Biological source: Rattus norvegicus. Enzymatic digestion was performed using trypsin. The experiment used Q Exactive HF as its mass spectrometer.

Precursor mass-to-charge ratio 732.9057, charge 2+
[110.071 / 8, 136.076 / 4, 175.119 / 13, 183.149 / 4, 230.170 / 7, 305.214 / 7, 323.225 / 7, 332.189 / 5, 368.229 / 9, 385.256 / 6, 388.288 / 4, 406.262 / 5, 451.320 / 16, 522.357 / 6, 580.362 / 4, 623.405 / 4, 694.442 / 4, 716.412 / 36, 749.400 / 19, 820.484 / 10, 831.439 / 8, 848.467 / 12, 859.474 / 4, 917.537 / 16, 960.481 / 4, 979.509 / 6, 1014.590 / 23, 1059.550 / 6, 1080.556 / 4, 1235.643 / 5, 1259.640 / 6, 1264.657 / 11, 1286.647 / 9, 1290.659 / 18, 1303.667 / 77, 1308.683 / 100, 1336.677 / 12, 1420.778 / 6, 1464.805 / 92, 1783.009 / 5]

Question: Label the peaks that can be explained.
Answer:
- 175.119: y(1) +R
- 385.256: y(3) +PL
- 716.412: y(6) +VMT
- 831.439: y(7) +D
- 960.481: y(8) +E
- 1059.550: y(9) +V
- 406.262: b(1) +(+304.21)-T
- 749.400: b(4) +VED
- 848.467: b(5) +V
- 979.509: b(6) +M
- 1080.556: b(7) +T
- 368.229: y(3)-NH3
- 1464.805: precursor
- 305.214: whole tag

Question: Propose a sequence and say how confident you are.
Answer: (+304.21)-TVEDVMTPLR
Assignment confidence: very strong

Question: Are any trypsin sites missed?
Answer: Missed sites: 0.

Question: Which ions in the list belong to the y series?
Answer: y1, y3, y6, y7, y8 and y9.